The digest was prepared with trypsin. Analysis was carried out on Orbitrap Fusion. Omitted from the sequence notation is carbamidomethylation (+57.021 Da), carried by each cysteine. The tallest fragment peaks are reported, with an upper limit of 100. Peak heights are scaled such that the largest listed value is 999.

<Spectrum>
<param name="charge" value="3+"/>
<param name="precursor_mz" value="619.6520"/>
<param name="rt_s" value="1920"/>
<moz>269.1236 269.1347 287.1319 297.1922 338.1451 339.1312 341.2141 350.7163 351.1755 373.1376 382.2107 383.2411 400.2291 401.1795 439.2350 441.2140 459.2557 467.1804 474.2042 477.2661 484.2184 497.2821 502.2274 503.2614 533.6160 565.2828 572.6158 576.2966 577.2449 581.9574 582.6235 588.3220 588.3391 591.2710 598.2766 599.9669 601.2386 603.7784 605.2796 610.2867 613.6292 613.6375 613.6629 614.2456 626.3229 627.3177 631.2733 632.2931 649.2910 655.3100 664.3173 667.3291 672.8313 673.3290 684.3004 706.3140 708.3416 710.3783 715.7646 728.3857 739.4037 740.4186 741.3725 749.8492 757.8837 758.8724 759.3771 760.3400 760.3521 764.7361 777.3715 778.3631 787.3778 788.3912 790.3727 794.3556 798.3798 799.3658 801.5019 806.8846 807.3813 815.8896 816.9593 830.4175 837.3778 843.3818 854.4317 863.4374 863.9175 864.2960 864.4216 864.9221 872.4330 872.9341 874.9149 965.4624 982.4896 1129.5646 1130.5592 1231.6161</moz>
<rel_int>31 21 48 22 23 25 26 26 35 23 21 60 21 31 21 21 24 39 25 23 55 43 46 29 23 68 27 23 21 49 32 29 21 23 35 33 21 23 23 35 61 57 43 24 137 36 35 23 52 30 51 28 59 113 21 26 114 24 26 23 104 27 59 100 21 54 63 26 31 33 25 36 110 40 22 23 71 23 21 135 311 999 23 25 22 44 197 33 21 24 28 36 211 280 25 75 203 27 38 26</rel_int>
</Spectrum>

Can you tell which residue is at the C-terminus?
K, that is, lysine.

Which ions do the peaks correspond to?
[(383.2411, "y3"), (497.2821, "y4"), (982.4896, "y8"), (1129.5646, "y9"), (565.2828, "y9^2+"), (672.8313, "y11^2+"), (708.3416, "y12^2+"), (758.8724, "y13^2+"), (787.3778, "y14^2+"), (815.8896, "y15^2+"), (872.4330, "y16^2+"), (581.9574, "y16^3+"), (341.2141, "b4"), (728.3857, "b8"), (965.4624, "y8-NH3"), (664.3173, "y11-NH3^2+"), (778.3631, "y14-H2O^2+"), (806.8846, "y15-H2O^2+"), (807.3813, "y15-NH3^2+"), (863.4374, "y16-H2O^2+"), (863.9175, "y16-NH3^2+"), (710.3783, "b8-H2O"), (613.6629, "parent-H2O^3+"), (269.1236, "TAN-H2O internal"), (287.1319, "TAN internal"), (351.1755, "NHV internal"), (759.3771, "y13^2+ isotope"), (864.4216, "y16-NH3^2+ isotope"), (864.9221, "y16-NH3^2+ 2nd isotope"), (872.9341, "y16^2+ isotope")]

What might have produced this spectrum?
IIGGTANTFEDIQNHVK
Probability correct: 99%